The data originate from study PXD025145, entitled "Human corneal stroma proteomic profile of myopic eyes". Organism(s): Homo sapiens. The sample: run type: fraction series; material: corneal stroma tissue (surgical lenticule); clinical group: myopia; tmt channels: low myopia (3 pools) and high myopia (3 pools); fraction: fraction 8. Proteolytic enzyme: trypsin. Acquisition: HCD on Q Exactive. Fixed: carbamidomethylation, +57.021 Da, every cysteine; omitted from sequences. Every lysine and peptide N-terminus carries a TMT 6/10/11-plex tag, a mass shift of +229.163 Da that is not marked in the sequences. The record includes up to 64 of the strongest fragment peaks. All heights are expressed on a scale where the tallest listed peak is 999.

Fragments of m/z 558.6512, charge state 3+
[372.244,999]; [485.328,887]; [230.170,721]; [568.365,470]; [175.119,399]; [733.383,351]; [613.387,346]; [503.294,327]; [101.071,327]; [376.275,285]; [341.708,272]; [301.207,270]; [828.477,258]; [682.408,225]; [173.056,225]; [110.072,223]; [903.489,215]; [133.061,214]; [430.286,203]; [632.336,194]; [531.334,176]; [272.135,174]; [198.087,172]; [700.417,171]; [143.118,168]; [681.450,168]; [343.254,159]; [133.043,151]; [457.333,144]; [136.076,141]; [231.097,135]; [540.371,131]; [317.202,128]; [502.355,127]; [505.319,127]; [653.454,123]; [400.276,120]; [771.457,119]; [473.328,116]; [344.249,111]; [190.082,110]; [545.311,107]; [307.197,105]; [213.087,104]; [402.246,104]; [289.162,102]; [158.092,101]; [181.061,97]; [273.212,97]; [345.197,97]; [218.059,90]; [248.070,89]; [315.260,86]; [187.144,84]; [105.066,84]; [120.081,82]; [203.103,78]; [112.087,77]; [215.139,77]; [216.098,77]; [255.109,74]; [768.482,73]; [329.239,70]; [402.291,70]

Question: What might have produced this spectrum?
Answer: AAIQSAGLTETLNR [secure, 99%]

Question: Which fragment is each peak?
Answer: 101.071 -> imm. Q | 112.087 -> imm. R-NH3 | 158.092 -> y1-NH3 | 175.119 -> y1 | 187.144 -> internal LT-CO | 198.087 -> internal QS-H2O | 203.103 -> internal TE-CO | 213.087 -> internal TE-H2O | 215.139 -> internal LT | 216.098 -> internal QS | 230.170 -> whole tag | 231.097 -> internal TE | 272.135 -> y2-NH3 | 273.212 -> a1 | 289.162 -> y2 | 301.207 -> b1 | 344.249 -> a2 | 372.244 -> b2 | 402.246 -> y3 | 457.333 -> a3 | 485.328 -> b3 | 503.294 -> y4 | 613.387 -> b4 | 632.336 -> y5 | 682.408 -> b5-H2O | 700.417 -> b5 | 733.383 -> y6 | 771.457 -> b6 | 828.477 -> b7 | 903.489 -> y8

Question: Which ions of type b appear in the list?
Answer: b1, b2, b3, b4, b5, b6 and b7.

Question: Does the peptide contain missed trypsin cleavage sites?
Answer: No missed sites.

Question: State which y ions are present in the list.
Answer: y1, y2, y3, y4, y5, y6 and y8.